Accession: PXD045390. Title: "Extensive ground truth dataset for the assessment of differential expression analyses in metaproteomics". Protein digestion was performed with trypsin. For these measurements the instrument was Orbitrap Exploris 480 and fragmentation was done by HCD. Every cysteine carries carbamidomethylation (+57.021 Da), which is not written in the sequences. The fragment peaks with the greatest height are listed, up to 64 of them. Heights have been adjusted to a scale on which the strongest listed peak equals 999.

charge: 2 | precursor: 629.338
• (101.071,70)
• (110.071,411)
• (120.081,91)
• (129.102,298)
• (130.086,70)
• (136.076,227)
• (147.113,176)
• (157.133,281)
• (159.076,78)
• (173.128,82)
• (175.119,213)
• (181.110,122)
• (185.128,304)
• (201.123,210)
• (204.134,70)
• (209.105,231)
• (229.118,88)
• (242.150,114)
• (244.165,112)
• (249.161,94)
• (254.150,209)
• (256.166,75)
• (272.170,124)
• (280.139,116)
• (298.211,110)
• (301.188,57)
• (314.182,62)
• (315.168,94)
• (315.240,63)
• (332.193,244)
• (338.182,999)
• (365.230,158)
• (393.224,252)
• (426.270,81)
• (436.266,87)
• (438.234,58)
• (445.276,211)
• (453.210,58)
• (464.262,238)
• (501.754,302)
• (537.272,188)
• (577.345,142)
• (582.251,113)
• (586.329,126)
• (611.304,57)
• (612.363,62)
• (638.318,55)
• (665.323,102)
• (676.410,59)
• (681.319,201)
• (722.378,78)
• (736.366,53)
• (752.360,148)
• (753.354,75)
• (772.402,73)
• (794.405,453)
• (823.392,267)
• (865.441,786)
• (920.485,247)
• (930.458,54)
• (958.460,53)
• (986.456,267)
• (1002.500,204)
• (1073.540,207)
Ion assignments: 110.071 (immonium H), 136.076 (immonium Y), 157.133 (a2), 175.119 (y1), 181.110 (internal-AH-CO), 185.128 (b2), 201.123 (internal-VE-CO), 209.105 (internal-AH), 229.118 (internal-VE), 256.166 (b3), 280.139 (internal-AHA), 338.182 (y2), 365.230 (a4), 393.224 (b4), 436.266 (a5), 453.210 (y3), 464.262 (b5), 501.754 (y8^2+), 537.272 (y9^2+), 577.345 (b6), 582.251 (y4), 676.410 (b7), 681.319 (y5), 794.405 (y6), 865.441 (y7), 920.485 (b9), 1002.500 (y8), 1073.540 (y9)
Rank 1: AIAHALVEDYR (highly likely)
Modifications: none
Calculated monoisotopic mass: 1256.6513 Da
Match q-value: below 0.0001
Probable second peptide in the scan: ASLYANAEYQK (2+, m/z 629.31): 147.113 (y1), 159.076 (b2), 438.234 (y3), 638.318 (y5), 752.360 (y6), 823.392 (y7), 986.456 (y8)